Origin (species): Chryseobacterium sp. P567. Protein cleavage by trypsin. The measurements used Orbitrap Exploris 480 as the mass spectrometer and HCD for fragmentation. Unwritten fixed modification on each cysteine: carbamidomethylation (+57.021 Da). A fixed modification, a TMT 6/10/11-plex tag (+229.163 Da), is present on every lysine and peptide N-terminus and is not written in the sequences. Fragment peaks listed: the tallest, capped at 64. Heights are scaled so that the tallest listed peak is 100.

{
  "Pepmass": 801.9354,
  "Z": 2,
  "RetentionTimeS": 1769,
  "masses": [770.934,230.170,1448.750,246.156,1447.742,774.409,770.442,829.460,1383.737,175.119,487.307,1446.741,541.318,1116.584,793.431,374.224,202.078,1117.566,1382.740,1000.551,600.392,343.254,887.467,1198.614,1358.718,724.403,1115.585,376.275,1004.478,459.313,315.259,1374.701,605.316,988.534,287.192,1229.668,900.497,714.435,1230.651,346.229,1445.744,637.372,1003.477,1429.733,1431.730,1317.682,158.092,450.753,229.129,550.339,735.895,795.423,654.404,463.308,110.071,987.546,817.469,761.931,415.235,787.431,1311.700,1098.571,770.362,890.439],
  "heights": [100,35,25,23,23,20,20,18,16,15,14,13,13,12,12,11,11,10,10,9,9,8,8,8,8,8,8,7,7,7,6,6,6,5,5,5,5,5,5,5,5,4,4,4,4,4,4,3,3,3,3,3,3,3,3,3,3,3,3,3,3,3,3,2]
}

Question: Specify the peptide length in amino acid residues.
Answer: Residue count: 13.

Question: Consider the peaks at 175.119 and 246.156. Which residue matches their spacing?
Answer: Observed difference: 71.037. Matching residue: alanine (A). Residue mass: 71.037.

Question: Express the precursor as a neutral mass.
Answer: Multiplying (m/z − 1.00728) by 2 gives a neutral mass of 1601.856 Da.

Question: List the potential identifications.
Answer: GSILNDASQIEAR
Confidence: 0.99

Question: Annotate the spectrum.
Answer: y1-NH3+ at 158.092, y1+ at 175.119, y2-NH3+ at 229.129, whole tag at 230.170, y2+ at 246.156, b1+ at 287.192, a2+ at 346.229, b2+ at 374.224, a3+ at 459.313, b3+ at 487.307, b4+ at 600.392, b5+ at 714.435, y7+ at 774.409, b6+ at 829.460, b7+ at 900.497, y9+ at 1003.477, b9-NH3+ at 1098.571, b9+ at 1115.585

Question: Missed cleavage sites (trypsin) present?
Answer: No missed cleavages.

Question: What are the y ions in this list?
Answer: y1, y2, y7 and y9.